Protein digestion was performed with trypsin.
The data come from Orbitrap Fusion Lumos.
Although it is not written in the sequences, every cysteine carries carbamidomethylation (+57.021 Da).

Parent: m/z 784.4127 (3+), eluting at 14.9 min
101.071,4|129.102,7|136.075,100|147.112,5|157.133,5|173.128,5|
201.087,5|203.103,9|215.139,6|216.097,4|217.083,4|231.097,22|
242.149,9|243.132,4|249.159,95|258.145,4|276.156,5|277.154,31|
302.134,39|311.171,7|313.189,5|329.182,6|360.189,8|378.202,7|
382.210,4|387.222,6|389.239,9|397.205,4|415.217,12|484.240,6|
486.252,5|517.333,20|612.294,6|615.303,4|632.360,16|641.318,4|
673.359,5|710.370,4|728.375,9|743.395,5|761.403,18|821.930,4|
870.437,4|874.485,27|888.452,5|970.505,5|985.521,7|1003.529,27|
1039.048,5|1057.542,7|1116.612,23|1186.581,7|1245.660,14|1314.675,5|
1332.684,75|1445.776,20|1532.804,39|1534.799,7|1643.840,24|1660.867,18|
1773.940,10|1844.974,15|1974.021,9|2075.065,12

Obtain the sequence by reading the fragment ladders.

Taking the precursor at m/z 784.4127 with its charge of 3+, we get a neutral mass of 2350.216 Da.

y ladder as read from the C-terminus, with water plus a proton (19.018) as the base:
y1 147.112: +128.094 = K
y2 276.156: +129.044 = E
y3 389.239: +113.083 = L/I
y4 517.333: +128.094 = K
y5 632.360: +115.027 = D
y6 761.403: +129.043 = E
y7 874.485: +113.082 = L/I
y8 1003.529: +129.044 = E
y9 1116.612: +113.083 = L/I
y10 1245.660: +129.048 = E
y11 1332.684: +87.024 = S
y12 1445.776: +113.092 = L/I
y13 1532.804: +87.028 = S
y14 1660.867: +128.063 = Q
y15 1773.940: +113.073 = L/I
y16 1844.974: +71.034 = A
y17 1974.021: +129.047 = E
y18 2075.065: +101.044 = T
Remaining mass between the last y ion and MH+: 276.16 = a gap, perhaps L/I + Y

b ions in order from the N-terminus, measured from a proton (1.007):
b2 277.154: +276.147 = a gap, perhaps L/I + Y
b3 378.202: +101.048 = T

Putting the steps together: [276.147 Da]TEALQSLSELELEDKLEK. This is not a full sequence. Each L may be isoleucine.

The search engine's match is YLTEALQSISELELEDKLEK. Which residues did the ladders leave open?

276.147: YL, 276.147 by calculation
The peptide's calculated mass is 2350.216 Da.

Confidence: 99%
Fragment matches:
| m/z | ion |
|---|---|
| 136.075 | imm. Y |
| 249.159 | a2 |
| 1332.684 | y11 |
| 1532.804 | y13 |
| 302.134 | internal TEA |
| 277.154 | b2 |
| 874.485 | y7 |
| 1003.529 | y8 |
| 1643.840 | y14-NH3 |
| 1116.612 | y9 |
| 231.097 | internal TE |
| 517.333 | y4 |
| 1445.776 | y12 |
| 1660.867 | y14 |
| 761.403 | y6 |
| 632.360 | y5 |
| 1844.974 | y16 |
| 1245.660 | y10 |
| 415.217 | internal LTEA |
| 2075.065 | y18 |
| 1773.940 | y15 |
| 203.103 | internal TE-CO |
| 389.239 | y3 |
| 242.149 | internal LQ |
| 1974.021 | y17 |
| 360.189 | b3-H2O |
| 378.202 | b3 |
| 311.171 | internal LQS-H2O |
| 985.521 | y8-H2O |
| 129.102 | y1-H2O |
| 215.139 | internal LT |
| 329.182 | internal LQS |
| 147.112 | y1 |
| 743.395 | y6-H2O |
| 201.087 | internal EA |
| 673.359 | b6-H2O |
| 276.156 | y2 |
| 486.252 | internal LEDK |
| 1314.675 | y11-H2O |
| 888.452 | b8-H2O |
| 313.189 | internal ALQ |
| 258.145 | y2-H2O |
| 243.132 | internal EL |
| 101.071 | imm. Q |
| 217.083 | internal SE |
| 216.097 | internal QS |
| 821.930 | y14-H2O++ |